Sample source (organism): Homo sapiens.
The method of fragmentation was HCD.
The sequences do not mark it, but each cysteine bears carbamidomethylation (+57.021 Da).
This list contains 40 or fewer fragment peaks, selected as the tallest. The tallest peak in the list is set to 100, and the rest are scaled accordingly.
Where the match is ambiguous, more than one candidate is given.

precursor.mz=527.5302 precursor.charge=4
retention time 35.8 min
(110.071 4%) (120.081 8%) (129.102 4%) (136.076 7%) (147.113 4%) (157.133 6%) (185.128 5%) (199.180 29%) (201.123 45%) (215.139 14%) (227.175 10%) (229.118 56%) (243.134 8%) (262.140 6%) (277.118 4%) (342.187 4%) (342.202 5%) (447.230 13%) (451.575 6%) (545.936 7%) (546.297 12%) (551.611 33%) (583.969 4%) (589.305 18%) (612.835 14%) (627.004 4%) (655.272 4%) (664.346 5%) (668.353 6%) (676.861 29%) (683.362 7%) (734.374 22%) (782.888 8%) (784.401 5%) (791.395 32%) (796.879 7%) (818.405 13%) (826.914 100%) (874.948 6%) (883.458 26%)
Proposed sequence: VEIIANDQGNRITPSYVAF
Confidence in the match: 90%
Also possible: none
Modifications: none
Theoretical neutral mass: 2106.0746 Da
Precursor mass error: +8.1 ppm
Explained intensity: 70%
Backbone bonds with an ion: 8 of 18
Protein: Endoplasmic reticulum chaperone BiP (HSPA5, P11021)
Organism: Homo sapiens
Annotation:
* 784.401 = y7
* 612.835 = y11++
* 676.861 = y12++
* 734.374 = y13++
* 791.395 = y14++
* 826.914 = y15++
* 229.118 = b2
* 342.202 = b3
* 883.458 = b8
* 668.353 = y12-NH3++
* 782.888 = y14-NH3++
* 818.405 = y15-NH3++
* 874.948 = y16-NH3++
* 201.123 = a2
* 157.133 = internal-IA-CO
* 185.128 = internal-IA
* 215.139 = internal-IT
* 447.230 = internal-PSYV
* 120.081 = imm F
* 136.076 = imm Y